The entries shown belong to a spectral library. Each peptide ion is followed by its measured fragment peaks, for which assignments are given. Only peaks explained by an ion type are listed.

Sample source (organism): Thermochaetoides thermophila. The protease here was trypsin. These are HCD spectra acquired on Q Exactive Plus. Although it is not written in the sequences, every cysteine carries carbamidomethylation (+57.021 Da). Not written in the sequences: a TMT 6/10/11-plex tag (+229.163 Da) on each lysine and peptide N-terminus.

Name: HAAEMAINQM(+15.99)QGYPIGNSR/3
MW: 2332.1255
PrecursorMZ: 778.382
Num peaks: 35
101.071 4 imm. Q
175.118 7 y1
230.170 23 intact tag
243.108 7 internal-NQ
276.100 6 internal-QM(+15.99)
319.676 16 b4²⁺
322.179 4 y6²⁺
367.227 8 b1
385.196 24 b5²⁺
420.715 28 b6²⁺
433.214 29 y4
438.265 7 b2
509.302 8 b3
534.280 4 b8²⁺
546.299 8 y5
598.308 8 b9²⁺
626.327 6 y6-NH3
638.345 22 b4
643.351 100 y6
671.827 4 b10²⁺
769.385 30 b5
806.416 14 y7
812.428 5 a6
840.423 63 b6
846.406 4 y8-NH3
863.437 35 y8
925.510 5 a7
953.504 29 b7
974.471 11 y9-NH3
991.496 26 y9
1067.551 22 b8
1074.536 10 y10-CH4SO
1138.527 8 y10
1195.603 7 b9
1316.625 5 y12-CH4SO
Confidence in the match: almost certain

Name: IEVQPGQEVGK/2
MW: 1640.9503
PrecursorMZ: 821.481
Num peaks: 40
230.170 26 intact tag
283.139 2 internal-QPG
315.258 10 a1
343.253 16 b1
376.274 7 y1
412.183 2 internal-PGQE
433.296 20 y2
444.300 4 a2
472.296 35 b2
511.249 1 internal-PGQEV
527.298 2 y8-H2O²⁺
532.364 13 y3
543.370 6 a3
571.364 31 b3
643.397 1 y4-H2O
661.407 9 y4
671.428 11 a4
699.422 64 b4
772.438 2 y5-NH3
789.467 2 y5
796.473 2 b5
812.475 9 p-H2O²⁺
812.971 19 p-NH3²⁺
846.487 8 y6
853.496 3 b6
925.532 2 y7-H2O
926.515 2 y7-NH3
943.539 100 y7
981.556 5 b7
1053.589 5 y8-H2O
1054.573 12 y8-NH3
1071.597 12 y8
1110.596 10 b8
1170.666 12 y9
1181.668 1 a9
1209.664 6 b9
1266.686 2 b10
1281.701 2 y10-H2O
1282.684 2 y10-NH3
1299.709 14 y10
Confidence in the match: almost certain

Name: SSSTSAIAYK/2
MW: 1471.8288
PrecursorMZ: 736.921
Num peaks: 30
136.075 5 imm. Y
230.170 100 intact tag
289.207 12 a1
317.201 28 b1
376.239 9 a2
376.275 53 y1
404.233 14 b2
463.269 5 a3
473.254 5 b3-H2O
491.265 23 b3
539.338 58 y2
574.304 4 b4-H2O
592.313 18 b4
610.375 80 y3
651.350 6 a5
661.334 4 b5-H2O
679.344 33 b5
723.461 35 y4
727.916 47 p-H2O²⁺
732.372 13 b6-H2O
750.381 85 b6
794.495 27 y5
835.475 11 a7
863.466 85 b7
881.529 26 y6
934.503 72 b8
982.575 20 y7
1069.600 21 y8
1097.565 34 b9
1156.642 26 y9
Confidence in the match: almost certain

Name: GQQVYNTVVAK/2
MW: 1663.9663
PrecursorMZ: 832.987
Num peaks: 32
136.075 6 imm. Y
230.170 100 intact tag
287.191 18 b1
376.275 57 y1
387.255 14 a2
415.249 32 b2
447.312 71 y2
515.313 18 a3
543.308 65 b3
546.380 59 y3
614.380 30 a4
642.376 66 b4
645.449 25 y4
746.496 25 y5
777.442 5 a5
805.440 36 b5
823.986 21 p-H2O²⁺
824.479 82 p-NH3²⁺
860.541 38 y6
919.482 32 b6
992.535 9 a7
1002.525 8 b7-H2O
1020.529 43 b7
1023.604 55 y7
1091.607 9 a8
1101.590 12 b8-H2O
1102.577 12 b8-NH3
1119.597 49 b8
1122.672 22 y8
1218.665 44 b9
1250.730 13 y9
1289.694 19 b10
Confidence in the match: almost certain

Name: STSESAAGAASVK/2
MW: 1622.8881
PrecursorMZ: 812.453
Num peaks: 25
230.170 100 intact tag
317.202 17 b1
376.275 71 y1
418.249 17 b2
475.342 13 y2
562.374 22 y3
633.413 34 y4
634.326 35 b4
704.451 12 y5
721.356 20 b5
761.470 29 y6
792.394 35 b6
803.453 86 p-H2O²⁺
832.511 51 y7
863.429 54 b7
903.546 24 y8
920.450 20 b8
990.575 33 y9
991.487 12 b9
1062.529 27 b10
1119.625 11 y10
1149.553 25 b11
1206.655 17 y11
1248.627 13 b12
1307.698 17 y12
Confidence in the match: almost certain

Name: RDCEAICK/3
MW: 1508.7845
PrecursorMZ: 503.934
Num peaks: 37
102.055 4 imm. E
133.043 6 imm. C(cam)
193.639 3 b1²⁺
230.170 32 intact tag
251.152 23 b2²⁺
260.143 2 y2-NH3²⁺
268.656 8 y2²⁺
322.654 2 b3-NH3²⁺
325.198 3 y3²⁺
331.168 5 b3²⁺
376.275 30 y1
386.272 2 b1
387.175 3 b4-NH3²⁺
395.689 30 b4²⁺
431.207 31 b5²⁺
484.272 6 b2-NH3
487.750 15 b6²⁺
497.932 6 p-H2O³⁺
498.264 9 p-NH3³⁺
501.300 7 b2
519.278 2 y2-NH3
536.306 100 y2
567.766 5 b7²⁺
644.303 10 b3-NH3
649.390 25 y3
720.427 16 y4
762.375 2 a4
773.345 15 b4-NH3
790.372 6 b4
833.414 3 a5
844.382 17 b5-NH3
861.409 11 b5
946.498 5 a6
957.465 3 b6-NH3
974.494 5 b6
1009.501 4 y6
1106.523 1 y7-H2O
Confidence in the match: almost certain